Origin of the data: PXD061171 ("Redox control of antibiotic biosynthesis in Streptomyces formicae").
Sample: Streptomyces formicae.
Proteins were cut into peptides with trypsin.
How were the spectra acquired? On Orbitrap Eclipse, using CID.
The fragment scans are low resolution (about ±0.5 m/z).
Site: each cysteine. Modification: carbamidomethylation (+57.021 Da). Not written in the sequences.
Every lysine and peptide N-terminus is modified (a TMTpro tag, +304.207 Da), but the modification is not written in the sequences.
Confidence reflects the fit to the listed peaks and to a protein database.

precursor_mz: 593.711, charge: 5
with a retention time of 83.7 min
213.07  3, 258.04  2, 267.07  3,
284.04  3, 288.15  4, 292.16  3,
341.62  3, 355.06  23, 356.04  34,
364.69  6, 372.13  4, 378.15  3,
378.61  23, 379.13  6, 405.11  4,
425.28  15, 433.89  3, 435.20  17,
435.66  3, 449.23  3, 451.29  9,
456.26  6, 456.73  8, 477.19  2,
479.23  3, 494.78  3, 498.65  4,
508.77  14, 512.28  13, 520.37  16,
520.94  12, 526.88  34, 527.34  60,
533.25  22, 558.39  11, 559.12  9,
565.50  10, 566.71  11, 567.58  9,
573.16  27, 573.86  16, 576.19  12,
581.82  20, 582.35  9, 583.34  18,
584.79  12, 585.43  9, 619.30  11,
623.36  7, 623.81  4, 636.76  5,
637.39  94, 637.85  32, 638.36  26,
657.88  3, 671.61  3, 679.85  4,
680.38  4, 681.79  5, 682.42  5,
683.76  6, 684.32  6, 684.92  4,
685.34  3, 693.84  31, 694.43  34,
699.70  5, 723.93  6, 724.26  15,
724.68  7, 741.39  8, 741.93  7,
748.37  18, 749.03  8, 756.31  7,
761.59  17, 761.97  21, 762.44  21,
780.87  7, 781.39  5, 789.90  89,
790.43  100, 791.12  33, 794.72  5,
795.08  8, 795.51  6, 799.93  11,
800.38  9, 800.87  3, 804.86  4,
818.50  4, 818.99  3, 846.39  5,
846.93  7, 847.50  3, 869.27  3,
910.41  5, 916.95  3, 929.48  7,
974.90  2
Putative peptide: ENAHIFEQLPDYAHEALVASHLR
Chance of being right: 99%
PTMs: only the fixed ones
Chemical formula: C127[13C]7H203N35[15N]2O39
Matched intensity: 37%
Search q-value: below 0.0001
Protein: Oxidoreductase (KY5_0855c, A0A291Q2X6)
Position in protein: 146-168
Organism: Streptomyces formicae
Precursor neutral mass: 2963.519 Da
Peaks accounted for: y2 288.15, b4²⁺ 378.61, y3 425.28, b5²⁺ 435.20, b6²⁺ 508.77, y4 512.28, a2 520.37, y14³⁺ 527.34, y5 583.34, b3 619.30, b8²⁺ 637.39, y6 682.42, b9²⁺ 693.84, b16³⁺ 724.26, y13²⁺ 741.39, b4 756.31, b17³⁺ 761.97, y14²⁺ 789.90, y7 795.51, b11²⁺ 799.93